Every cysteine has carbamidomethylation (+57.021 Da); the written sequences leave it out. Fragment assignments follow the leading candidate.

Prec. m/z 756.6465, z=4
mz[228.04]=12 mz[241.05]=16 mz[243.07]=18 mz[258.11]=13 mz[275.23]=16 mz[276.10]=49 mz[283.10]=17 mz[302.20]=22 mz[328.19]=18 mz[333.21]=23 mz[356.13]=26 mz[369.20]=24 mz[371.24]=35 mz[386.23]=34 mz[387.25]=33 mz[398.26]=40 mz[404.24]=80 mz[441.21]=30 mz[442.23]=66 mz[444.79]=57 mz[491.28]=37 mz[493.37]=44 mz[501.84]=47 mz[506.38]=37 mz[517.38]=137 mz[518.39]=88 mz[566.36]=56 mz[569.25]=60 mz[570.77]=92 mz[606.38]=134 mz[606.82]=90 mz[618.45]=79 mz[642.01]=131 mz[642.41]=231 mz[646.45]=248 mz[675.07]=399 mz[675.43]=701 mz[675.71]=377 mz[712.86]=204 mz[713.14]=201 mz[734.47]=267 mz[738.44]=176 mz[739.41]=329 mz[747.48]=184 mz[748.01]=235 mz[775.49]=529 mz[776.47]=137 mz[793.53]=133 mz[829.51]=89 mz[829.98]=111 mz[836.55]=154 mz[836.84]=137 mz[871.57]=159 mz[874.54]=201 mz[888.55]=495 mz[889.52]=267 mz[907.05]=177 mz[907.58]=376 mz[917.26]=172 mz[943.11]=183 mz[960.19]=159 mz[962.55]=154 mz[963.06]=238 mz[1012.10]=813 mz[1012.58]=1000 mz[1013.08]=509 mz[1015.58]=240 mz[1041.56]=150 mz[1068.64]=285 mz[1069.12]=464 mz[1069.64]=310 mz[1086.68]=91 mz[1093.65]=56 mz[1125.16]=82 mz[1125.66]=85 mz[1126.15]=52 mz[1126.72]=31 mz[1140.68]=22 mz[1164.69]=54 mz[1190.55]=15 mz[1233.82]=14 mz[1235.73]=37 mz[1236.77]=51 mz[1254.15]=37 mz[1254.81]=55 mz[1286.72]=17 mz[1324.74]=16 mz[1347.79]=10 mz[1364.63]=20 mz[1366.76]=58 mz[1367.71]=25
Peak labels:
276.10 y2
404.24 y3
517.38 y4
646.45 y5
775.49 y6
888.55 y7
444.79 y7 2+
907.05 y15 2+
442.23 b8 2+
506.38 b9 2+
1140.68 b10
570.77 b10 2+
606.38 b11 2+
642.01 b12 2+
962.55 b17 2+
1012.10 b18 2+
675.43 b18 3+
1068.64 b19 2+
712.86 b19 3+
1125.16 b20 2+
793.53 b21 3+
1254.15 b22 2+
836.55 b22 3+
874.54 b23 3+
917.26 b24 3+
960.19 b25 3+
776.47 y6 M+1
889.52 y7 M+1
Leading candidate: GRAQLEDLQEAAEERINVLLEEIQEK
Confidence in the match: secure, 99%
Next best: none
Chemical formula: C128H215N37O47
Error: -0.1 ppm
Source protein: YtxH domain-containing protein (BAE27_05645, A0A1E7YVF9)
Precursor neutral mass: 3022.557 Da
Order not shown by the fragments: G1-L8, E13-N17

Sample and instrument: The specimen is from Acidithiobacillus caldus. Conditions of this sample: material: planktonic cells. Peptides were produced with trypsin as the protease. Acquisition instrument: LTQ Orbitrap Elite. Expect fragment mass errors of up to 0.5 m/z.